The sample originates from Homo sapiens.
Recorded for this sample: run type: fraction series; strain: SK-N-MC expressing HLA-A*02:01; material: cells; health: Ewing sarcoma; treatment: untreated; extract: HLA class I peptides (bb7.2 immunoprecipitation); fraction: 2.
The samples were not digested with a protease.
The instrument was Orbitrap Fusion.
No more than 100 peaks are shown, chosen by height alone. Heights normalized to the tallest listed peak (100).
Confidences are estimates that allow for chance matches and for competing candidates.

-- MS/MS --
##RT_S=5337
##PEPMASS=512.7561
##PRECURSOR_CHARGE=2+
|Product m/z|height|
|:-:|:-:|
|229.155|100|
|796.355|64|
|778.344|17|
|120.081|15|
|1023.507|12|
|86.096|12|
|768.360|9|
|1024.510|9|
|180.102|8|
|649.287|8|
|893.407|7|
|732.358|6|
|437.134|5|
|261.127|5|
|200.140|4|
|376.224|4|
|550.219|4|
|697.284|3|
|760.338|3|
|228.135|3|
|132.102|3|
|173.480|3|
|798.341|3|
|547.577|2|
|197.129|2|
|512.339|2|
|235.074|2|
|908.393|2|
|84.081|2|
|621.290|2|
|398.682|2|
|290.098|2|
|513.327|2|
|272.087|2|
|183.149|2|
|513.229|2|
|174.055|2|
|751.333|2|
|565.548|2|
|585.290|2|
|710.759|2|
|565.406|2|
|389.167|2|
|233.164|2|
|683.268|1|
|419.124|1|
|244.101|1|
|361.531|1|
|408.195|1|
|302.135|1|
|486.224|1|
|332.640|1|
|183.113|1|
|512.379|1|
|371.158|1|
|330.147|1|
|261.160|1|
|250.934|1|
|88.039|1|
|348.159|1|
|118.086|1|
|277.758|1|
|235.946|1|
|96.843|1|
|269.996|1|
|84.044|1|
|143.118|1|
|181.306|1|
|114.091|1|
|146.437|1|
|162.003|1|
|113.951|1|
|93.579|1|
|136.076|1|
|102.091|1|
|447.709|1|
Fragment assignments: 132.10 = y1+; 229.16 = y2+; 376.22 = y3+; 261.13 = b2+; 348.16 = b3+; 550.22 = b5+; 649.29 = b6+; 796.36 = b7+; 893.41 = b8+; 114.09 = y1-H2O+; 197.13 = b2-CH4SO+; 330.15 = b3-H2O+; 486.22 = b5-CH4SO+; 585.29 = b6-CH4SO+; 732.36 = b7-CH4SO+; 778.34 = b7-H2O+; 621.29 = a6+; 768.36 = a7+; 1024.51 = precursor+; 235.07 = int M(ox)S; 272.09 = int SSD-H2O; 290.10 = int SSD; 302.14 = int SDV; 389.17 = int SSDV; 437.13 = int M(ox)SSD; 86.10 = imm(L/I); 88.04 = imm(D); 120.08 = imm(F)
Suggested sequence: LM(ox)SSDVFPL - 99%
Modifications: oxidation on M2
Molecular formula: C46H73N9O15S
Monoisotopic mass: 1023.4947 Da
Error: +2.9 ppm
Matched intensity: 76%
Protein match: Transcription factor E2F5 (E2F5, Q15329)
Protein's organism: Homo sapiens
Observed mass: 1023.498 Da
Order taken from the database: L1-M2, S4-D5